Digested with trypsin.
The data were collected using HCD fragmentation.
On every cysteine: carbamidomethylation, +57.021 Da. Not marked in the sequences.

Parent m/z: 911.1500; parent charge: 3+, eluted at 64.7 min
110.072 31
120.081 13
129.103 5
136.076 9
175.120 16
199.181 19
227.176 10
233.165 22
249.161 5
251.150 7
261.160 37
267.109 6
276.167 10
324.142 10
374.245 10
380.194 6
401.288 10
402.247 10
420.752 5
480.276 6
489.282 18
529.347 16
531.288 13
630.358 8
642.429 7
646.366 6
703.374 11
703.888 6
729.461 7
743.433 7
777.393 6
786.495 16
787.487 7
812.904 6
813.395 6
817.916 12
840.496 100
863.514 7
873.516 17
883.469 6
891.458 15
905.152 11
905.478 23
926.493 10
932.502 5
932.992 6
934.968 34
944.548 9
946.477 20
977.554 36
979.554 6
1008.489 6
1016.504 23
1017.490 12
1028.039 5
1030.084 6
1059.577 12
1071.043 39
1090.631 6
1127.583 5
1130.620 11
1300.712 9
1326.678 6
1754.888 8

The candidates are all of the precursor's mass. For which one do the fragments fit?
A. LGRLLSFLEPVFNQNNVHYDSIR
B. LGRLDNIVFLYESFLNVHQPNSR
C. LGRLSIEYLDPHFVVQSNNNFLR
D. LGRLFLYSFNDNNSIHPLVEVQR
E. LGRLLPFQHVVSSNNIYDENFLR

D, LGRLFLYSFNDNNSIHPLVEVQR. The b and y ion matches total 2 for A, 1 for B, 3 for C, 20 for D and 1 for E.

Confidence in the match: high, 99%
Peak assignments: y(7) = 840.496 | internal LF = 261.160 | y(8) = 977.554 | y(16)^2+ = 934.968 | H immonium = 110.072 | precursor-NH3^3+ = 905.478 | y(17)^2+ = 1016.504 | internal LF-CO = 233.165 | b(16)^2+ = 946.477 | y(8)^2+ = 489.282 | y(1) = 175.120 | y(15)^2+ = 891.458 | y(4) = 531.288 | F immonium = 120.081 | y(14)^2+ = 817.916 | y(12)^2+ = 703.374 | precursor-H2O^3+ = 905.152 | internal LFL = 374.245 | y(3) = 402.247 | Y immonium = 136.076 | b(15) = 1754.888 | y(5) = 630.358 | internal IH = 251.150 | b(7) = 863.514 | y(6) = 743.433 | y(8)-H2O^2+ = 480.276 | b(11) = 1326.678 | y(9) = 1090.631 | y(11)^2+ = 646.366 | y(7)^2+ = 420.752